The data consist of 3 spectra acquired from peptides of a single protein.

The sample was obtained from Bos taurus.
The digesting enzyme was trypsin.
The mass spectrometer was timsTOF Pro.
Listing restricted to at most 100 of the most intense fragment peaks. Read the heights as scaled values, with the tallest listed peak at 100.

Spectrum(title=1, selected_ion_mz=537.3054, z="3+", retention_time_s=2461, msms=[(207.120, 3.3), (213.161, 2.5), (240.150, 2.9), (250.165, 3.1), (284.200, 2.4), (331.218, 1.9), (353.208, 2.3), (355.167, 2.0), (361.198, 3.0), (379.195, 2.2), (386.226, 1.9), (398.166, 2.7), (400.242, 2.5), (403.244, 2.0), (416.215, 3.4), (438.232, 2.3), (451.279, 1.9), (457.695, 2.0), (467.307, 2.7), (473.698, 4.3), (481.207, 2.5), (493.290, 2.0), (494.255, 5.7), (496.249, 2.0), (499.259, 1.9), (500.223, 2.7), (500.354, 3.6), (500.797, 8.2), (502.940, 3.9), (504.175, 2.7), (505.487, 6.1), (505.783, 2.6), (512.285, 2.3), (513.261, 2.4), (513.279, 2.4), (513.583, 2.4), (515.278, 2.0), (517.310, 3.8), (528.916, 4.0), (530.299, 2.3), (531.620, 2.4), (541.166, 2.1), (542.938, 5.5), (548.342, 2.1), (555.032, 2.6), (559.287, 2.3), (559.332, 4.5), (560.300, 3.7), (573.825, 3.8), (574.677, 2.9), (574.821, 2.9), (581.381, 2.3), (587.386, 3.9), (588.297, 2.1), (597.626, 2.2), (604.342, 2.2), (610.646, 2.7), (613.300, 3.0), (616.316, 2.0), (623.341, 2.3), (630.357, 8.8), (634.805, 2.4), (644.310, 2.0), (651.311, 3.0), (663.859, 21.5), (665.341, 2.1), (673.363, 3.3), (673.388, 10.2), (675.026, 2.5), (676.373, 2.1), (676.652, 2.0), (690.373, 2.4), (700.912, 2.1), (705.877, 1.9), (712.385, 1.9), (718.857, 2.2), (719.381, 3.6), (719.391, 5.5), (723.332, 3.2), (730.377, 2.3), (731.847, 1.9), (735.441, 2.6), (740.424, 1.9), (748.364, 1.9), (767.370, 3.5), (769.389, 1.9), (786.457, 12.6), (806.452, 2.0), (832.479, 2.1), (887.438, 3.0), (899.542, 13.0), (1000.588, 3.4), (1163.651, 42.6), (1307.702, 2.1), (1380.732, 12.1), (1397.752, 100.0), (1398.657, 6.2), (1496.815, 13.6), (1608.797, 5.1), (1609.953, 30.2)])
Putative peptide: LVAYYTLINAKGQR - almost certain
Assigned peaks: 1397.75 [y12], 1163.65 [y10], 663.86 [y11^2+], 1496.82 [y13], 899.54 [y8], 786.46 [y7], 1380.73 [y12-17], 500.80 [y9^2+], 559.33 [y5], 573.83 [y10-17^2+], 1000.59 [y9], 673.36 [y6], 213.16 [b2], 284.20 [b3], 690.37 [y12-18^2+], 806.45 [b7-18]

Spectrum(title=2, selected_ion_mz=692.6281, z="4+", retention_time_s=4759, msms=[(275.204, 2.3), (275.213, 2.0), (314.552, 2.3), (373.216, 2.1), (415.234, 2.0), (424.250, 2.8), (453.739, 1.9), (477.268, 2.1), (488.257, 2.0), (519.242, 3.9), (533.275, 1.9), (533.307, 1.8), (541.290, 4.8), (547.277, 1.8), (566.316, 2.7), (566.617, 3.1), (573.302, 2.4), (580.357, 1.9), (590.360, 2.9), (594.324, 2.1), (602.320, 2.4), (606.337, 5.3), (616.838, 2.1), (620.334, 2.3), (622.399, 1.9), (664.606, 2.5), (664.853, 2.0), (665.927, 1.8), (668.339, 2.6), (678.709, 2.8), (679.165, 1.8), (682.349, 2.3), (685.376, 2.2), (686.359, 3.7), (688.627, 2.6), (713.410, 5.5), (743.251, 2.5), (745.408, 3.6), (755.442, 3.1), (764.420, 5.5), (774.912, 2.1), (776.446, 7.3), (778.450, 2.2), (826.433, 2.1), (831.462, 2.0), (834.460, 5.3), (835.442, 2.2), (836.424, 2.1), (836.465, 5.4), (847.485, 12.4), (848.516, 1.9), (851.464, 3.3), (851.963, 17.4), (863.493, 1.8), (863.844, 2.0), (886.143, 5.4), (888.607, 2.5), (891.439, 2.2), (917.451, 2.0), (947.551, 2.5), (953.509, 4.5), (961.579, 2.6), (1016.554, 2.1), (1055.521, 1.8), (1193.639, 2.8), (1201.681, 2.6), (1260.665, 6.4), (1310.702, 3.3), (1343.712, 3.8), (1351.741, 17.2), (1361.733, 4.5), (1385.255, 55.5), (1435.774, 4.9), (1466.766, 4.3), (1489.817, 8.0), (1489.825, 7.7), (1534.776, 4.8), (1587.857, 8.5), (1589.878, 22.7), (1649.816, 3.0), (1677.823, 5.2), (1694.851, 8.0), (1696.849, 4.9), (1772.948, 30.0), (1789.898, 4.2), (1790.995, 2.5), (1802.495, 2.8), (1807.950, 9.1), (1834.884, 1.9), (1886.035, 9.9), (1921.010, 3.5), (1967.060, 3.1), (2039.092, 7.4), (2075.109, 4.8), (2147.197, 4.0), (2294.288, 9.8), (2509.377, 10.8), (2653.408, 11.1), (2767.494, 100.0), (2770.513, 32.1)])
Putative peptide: LM(ox)NVFLKDSITTWEILAVSLSDKK - almost certain
Assigned peaks: 2767.49 [precursor], 1772.95 [y16-18], 847.49 [y8], 2294.29 [y20], 1807.95 [b15], 1694.85 [b14], 1489.83 [y13], 776.45 [y7], 1260.67 [b11-18], 836.47 [y22^3+], 1677.82 [b14-17], 953.51 [y17^2+], 1361.73 [b12-18], 1789.90 [b15-18], 2147.20 [y19], 745.41 [y13^2+], 1921.01 [b16], 590.36 [y5], 424.25 [y8^2+], 678.71 [y18^3+], 1791.00 [y16], 275.20 [y2], 477.27 [y4]

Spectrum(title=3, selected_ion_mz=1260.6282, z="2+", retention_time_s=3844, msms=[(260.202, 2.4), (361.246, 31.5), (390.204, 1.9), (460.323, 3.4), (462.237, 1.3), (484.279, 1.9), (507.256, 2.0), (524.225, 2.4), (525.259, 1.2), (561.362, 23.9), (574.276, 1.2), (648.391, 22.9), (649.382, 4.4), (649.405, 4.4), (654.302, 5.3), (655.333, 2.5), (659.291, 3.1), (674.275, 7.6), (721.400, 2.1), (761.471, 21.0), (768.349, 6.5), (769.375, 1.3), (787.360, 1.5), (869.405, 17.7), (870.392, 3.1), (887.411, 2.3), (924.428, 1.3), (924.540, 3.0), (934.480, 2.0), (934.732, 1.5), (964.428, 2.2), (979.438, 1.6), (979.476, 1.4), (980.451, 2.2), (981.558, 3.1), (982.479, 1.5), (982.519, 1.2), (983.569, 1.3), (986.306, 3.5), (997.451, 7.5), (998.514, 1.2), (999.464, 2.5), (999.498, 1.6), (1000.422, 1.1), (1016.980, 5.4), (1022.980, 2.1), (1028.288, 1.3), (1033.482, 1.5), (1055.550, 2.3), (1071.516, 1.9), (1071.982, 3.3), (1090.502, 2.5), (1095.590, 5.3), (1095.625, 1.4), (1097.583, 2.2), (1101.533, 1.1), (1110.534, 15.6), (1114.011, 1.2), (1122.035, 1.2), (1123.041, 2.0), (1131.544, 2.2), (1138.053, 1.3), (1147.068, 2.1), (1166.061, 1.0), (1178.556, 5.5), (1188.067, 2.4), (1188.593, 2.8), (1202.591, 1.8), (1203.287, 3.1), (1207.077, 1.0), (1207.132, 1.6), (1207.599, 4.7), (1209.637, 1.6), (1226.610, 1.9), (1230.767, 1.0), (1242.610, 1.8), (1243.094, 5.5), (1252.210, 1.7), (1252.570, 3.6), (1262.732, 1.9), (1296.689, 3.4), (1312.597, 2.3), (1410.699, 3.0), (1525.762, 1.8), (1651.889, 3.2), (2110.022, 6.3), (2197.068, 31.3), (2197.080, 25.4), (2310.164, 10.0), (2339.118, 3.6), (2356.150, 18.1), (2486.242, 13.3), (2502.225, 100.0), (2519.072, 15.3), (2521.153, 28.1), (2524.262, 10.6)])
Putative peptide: (pyro)-QVLSNENTQLNSNNGYLSTVTIK - almost certain
Assigned peaks: 361.25 [y3], 2197.07 [y20], 561.36 [y5], 648.39 [y6], 761.47 [y7], 2356.15 [b22-18], 869.41 [b8], 1110.53 [b10], 2310.16 [y21], 997.45 [b9], 768.35 [b7], 2110.02 [y19], 1095.59 [y10], 654.30 [b6], 1296.69 [y12], 1651.89 [y15], 981.56 [y9], 924.54 [y8], 1410.70 [y13], 980.45 [b9-17], 1147.07 [y21-17^2+], 507.26 [b5-18], 1209.64 [y11], 979.44 [b9-18], 525.26 [b5], 998.51 [y18^2+]

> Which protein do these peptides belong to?
Complement C3 (C3, Q2UVX4).